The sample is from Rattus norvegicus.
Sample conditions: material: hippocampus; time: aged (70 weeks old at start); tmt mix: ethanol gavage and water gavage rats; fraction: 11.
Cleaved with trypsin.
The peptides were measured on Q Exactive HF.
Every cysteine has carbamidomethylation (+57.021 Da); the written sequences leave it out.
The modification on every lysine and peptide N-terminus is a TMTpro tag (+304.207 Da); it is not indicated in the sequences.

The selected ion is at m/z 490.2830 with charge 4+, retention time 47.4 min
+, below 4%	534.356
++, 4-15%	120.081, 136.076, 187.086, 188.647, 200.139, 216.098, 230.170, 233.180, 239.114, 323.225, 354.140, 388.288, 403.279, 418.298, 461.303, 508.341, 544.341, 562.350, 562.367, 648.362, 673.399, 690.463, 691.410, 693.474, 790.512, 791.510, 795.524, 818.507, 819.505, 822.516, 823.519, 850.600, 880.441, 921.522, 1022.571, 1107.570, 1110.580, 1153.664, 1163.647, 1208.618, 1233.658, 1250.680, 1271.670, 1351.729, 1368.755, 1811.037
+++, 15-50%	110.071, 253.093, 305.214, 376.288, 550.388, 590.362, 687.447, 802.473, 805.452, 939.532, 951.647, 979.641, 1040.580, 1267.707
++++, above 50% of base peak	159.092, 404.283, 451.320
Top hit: VWTNITHDHVK
Confidence in the match: very high
Backbone bonds with an ion: 10 of 10
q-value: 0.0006
From protein: Adducin 1 (Add1, A0A8I6ALT1)
Protein's organism: Rattus norvegicus
Neutral mass: 1957.103 Da
Fragment annotation: 451.320: y1, 550.388: y2, 687.447: y3, 802.473: y4, 939.532: y5, 1040.580: y6, 1153.664: y7, 1267.707: y8, 1368.755: y9, 404.283: b1, 590.362: b2, 691.410: b3, 805.452: b4, 1271.670: b8, 921.522: y5-H2O, 1022.571: y6-H2O, 1250.680: y8-NH3, 1351.729: y9-NH3, 673.399: b3-H2O, 376.288: a1, 562.367: a2, 216.098: int TN, 239.114: int TH, 253.093: int HD, 354.140: int THD, 110.071: imm(H), 159.092: imm(W), 305.214: tag ion